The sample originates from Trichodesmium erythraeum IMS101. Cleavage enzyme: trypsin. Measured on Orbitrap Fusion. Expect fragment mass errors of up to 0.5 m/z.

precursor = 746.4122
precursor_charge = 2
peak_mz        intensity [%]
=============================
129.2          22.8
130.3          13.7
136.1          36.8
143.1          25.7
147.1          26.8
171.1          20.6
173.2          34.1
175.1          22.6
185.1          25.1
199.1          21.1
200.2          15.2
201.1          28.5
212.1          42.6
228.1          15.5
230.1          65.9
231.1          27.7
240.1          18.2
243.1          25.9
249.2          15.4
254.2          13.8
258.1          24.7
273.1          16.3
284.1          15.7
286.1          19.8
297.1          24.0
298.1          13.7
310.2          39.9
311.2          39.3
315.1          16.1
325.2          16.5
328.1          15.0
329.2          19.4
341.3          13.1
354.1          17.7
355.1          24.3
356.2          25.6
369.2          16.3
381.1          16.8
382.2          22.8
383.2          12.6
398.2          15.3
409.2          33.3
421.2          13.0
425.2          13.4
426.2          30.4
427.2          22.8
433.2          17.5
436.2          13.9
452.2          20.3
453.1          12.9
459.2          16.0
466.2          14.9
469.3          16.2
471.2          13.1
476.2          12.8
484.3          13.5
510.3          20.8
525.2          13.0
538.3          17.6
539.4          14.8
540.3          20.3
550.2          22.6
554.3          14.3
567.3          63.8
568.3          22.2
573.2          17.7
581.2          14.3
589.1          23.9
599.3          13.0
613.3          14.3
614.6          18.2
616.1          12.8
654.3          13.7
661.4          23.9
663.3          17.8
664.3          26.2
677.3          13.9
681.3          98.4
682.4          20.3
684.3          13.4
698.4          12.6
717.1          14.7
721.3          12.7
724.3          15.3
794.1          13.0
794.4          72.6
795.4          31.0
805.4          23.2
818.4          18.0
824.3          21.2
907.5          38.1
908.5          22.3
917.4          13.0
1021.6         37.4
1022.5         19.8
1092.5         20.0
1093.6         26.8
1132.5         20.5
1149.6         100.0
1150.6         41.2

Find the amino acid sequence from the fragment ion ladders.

Precursor record: m/z 746.4122 | charge 2+ | neutral mass 1490.810 Da.

Reading from the C-terminal end, the y series starts at water plus a proton (19.018):
y1 147.1: +128.1 = K/Q
y2 310.2: +163.1 = Y
y3 409.2: +99.0 = V
y4 510.3: +101.1 = T
y5 567.3: +57.0 = G
y6 681.3: +114.0 = N
y7 794.4: +113.1 = L/I
y8 907.5: +113.1 = L/I
y9 1021.6: +114.1 = N
y10 1092.5: +70.9 = A
y11 1149.6: +57.1 = G
Last y ion to whole peptide (MH+): 342.2 = a gap that fits R + W (order open)

b series, read from the N-terminus, beginning at a proton (1.007):
b2 143.1: +142.1 = maybe A + A
b3 230.1: +87.0 = S
b(n) 471.2: +241.1 = a gap that fits K/Q + L/I (order open)
b(n) 698.4: +227.2 = a gap that fits A + R, or K/Q + V, or L/I + N (order open)

The complement of y 1149.6 lies 113.1 from b 230.1: L/I

What the steps support is [142.1 Da]SLGANLLNGTVY(K/Q); they leave the rest open. Each L may be isoleucine.

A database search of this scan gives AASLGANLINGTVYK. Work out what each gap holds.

AA weighs 142.074, for the gap of 142.1.
Whole peptide: calculated 1490.809 Da, measured 1490.810.

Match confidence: 0.99
Fragment ions: 136.1 imm(Y) | 143.1 b(2) | 147.1 y(1) | 212.1 b(3)-H2O | 230.1 b(3) | 310.2 y(2) | 325.2 b(4)-H2O | 382.2 b(5)-H2O | 409.2 y(3) | 471.2 b(6) | 510.3 y(4) | 567.3 y(5) | 568.3 y(5) isotope | 663.3 y(6)-H2O | 664.3 y(6)-NH3 | 681.3 y(6) | 682.4 y(6) isotope | 698.4 b(8) | 794.4 y(7) | 795.4 y(7) isotope | 907.5 y(8) | 1021.6 y(9) | 1022.5 y(9) isotope | 1092.5 y(10) | 1132.5 y(11)-NH3 | 1149.6 y(11) | 1150.6 y(11) isotope